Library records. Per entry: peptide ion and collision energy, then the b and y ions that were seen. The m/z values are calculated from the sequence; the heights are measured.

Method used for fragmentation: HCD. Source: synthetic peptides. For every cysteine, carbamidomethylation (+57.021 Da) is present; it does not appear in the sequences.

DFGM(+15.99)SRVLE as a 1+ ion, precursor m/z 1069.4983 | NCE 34
148.060 (rel. int. 50) <y(1)>
261.145 (rel. int. 112) <y(2)>
263.103 (rel. int. 171) <b(2)>
320.124 (rel. int. 575) <b(3)>
467.159 (rel. int. 152) <b(4)>
516.314 (rel. int. 857) <y(4)>
554.192 (rel. int. 56) <b(5)>
603.346 (rel. int. 1000) <y(5)>
710.293 (rel. int. 306) <b(6)>
809.361 (rel. int. 107) <b(7)>
922.445 (rel. int. 230) <b(8)>

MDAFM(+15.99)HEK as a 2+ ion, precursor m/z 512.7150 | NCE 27
147.113 (rel. int. 156) <y(1)>
247.075 (rel. int. 744) <b(2)>
276.155 (rel. int. 114) <y(2)>
318.112 (rel. int. 286) <b(3)>
389.681 (rel. int. 667) <y(6)++>
413.214 (rel. int. 230) <y(3)>
447.195 (rel. int. 523) <y(7)++>
560.250 (rel. int. 111) <y(4)>
707.318 (rel. int. 354) <y(5)>
749.275 (rel. int. 97) <b(6)>
778.355 (rel. int. 775) <y(6)>
893.382 (rel. int. 1000) <y(7)>

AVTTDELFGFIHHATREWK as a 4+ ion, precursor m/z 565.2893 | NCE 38
147.113 (rel. int. 173) <y(1)>
171.113 (rel. int. 475) <b(2)>
272.160 (rel. int. 74) <b(3)>
333.192 (rel. int. 136) <y(2)>
464.243 (rel. int. 214) <y(7)++>
490.245 (rel. int. 52) <b(13)+++>
532.773 (rel. int. 440) <y(8)++>
589.315 (rel. int. 142) <y(9)++>
617.278 (rel. int. 69) <b(6)>
662.849 (rel. int. 115) <y(10)++>
691.360 (rel. int. 1000) <y(11)++>
719.383 (rel. int. 210) <y(5)>
764.894 (rel. int. 892) <y(12)++>
790.421 (rel. int. 620) <y(6)>
821.436 (rel. int. 292) <y(13)++>
885.957 (rel. int. 229) <y(14)++>
927.480 (rel. int. 960) <y(7)>
943.471 (rel. int. 395) <y(15)++>
993.995 (rel. int. 76) <y(16)++>
1064.538 (rel. int. 633) <y(8)>
1177.623 (rel. int. 158) <y(9)>
1381.712 (rel. int. 88) <y(11)>

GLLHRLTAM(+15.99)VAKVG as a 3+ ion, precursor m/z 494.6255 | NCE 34
171.113 (rel. int. 485) <b(2)>
175.108 (rel. int. 501) <y(2)>
284.197 (rel. int. 50) <b(3)>
289.182 (rel. int. 97) <b(5)++>
303.203 (rel. int. 208) <y(3)>
345.724 (rel. int. 62) <b(6)++>
374.240 (rel. int. 134) <y(4)>
396.248 (rel. int. 191) <b(7)++>
431.767 (rel. int. 301) <b(8)++>
505.284 (rel. int. 1000) <b(9)++>
531.310 (rel. int. 121) <y(10)++>
554.818 (rel. int. 345) <b(10)++>
577.357 (rel. int. 92) <b(5)>
590.337 (rel. int. 217) <b(11)++>
599.840 (rel. int. 251) <y(11)++>
654.384 (rel. int. 79) <b(12)++>
656.382 (rel. int. 293) <y(12)++>
862.526 (rel. int. 67) <b(8)>
1009.561 (rel. int. 252) <b(9)>
1179.667 (rel. int. 115) <b(11)>